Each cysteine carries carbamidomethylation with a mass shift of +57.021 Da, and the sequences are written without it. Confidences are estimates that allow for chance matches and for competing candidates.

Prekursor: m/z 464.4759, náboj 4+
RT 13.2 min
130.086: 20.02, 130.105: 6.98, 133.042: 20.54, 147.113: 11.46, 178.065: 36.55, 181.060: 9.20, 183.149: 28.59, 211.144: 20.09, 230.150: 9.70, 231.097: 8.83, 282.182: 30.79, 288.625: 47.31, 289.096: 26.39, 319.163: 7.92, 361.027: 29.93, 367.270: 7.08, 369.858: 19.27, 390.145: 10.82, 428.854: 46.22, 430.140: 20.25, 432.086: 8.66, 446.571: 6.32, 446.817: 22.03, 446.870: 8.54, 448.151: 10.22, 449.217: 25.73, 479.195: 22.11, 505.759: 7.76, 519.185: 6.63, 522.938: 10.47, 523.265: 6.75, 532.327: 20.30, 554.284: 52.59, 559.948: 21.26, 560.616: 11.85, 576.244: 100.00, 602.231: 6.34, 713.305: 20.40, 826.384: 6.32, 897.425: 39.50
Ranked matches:
1. CQTETKPLAIHPCGDK	confident, 99%
Monoisotopic mass: 1853.8764 Da | Precursor mass error: -1.0 ppm | Intensity explained: 71% | Bond coverage: 12 of 15 | Protein's organism: Mus musculus | Neutral mass: 1853.874 Da | Specificity: one end was not made by the enzyme
Peak identities:
130.086 y1-NH3
133.042 a1
147.113 y1
183.149 int. PL-CO
211.144 int. PL
230.150 int. TK
231.097 y4-H2O 2+
282.182 int. PLA
288.625 y5 2+
289.096 b2
319.163 y3
369.858 y10 3+
390.145 b3
430.140 int. PCGD
449.217 y8 2+
479.195 y4
505.759 y9 2+
519.185 b4
522.938 y14 3+
532.327 int. PLAIH
554.284 y10 2+
576.244 y5
713.305 y6
826.384 y7
897.425 y8

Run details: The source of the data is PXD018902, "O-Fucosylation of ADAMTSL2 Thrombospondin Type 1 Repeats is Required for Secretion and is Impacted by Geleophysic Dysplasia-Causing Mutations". The sample was sourced from Mus musculus. Recorded for this sample: strain: HEK293T (expression host); material: purified recombinant ADAMTSL2-Myc-6xHis protein. Peptides were produced with trypsin as the protease. Fragmentation was carried out by HCD, with Q Exactive as the instrument.